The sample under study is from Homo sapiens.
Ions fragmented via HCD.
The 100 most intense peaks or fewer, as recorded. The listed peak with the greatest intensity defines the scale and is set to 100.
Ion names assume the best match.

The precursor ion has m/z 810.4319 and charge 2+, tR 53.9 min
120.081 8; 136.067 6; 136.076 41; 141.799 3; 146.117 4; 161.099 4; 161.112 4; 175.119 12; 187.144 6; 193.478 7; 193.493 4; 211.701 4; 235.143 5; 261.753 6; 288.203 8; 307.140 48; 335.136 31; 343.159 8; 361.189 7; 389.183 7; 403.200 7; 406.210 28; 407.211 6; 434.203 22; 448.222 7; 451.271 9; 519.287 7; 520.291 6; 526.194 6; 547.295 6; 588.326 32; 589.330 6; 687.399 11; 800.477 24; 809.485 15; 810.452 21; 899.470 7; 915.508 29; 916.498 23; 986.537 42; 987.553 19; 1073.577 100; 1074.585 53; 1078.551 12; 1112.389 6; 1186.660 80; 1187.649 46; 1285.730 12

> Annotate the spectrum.
ion	m/z
Y immonium	136.076
y1	175.119
y2	288.203
a4	307.140
b4	335.136
a5	406.210
a5 isotope	407.211
b5	434.203
y3	451.271
y4	588.326
y4 isotope	589.330
y5	687.399
y6	800.477
y7	915.508
y8	986.537
y9	1073.577
y9 isotope	1074.585
y10	1186.660
y11	1285.730

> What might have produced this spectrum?
GGGYVLSADLVHYLR
Match confidence: secure, 99%

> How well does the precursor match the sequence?
Calc. m/z 810.4306, error +1.5 ppm.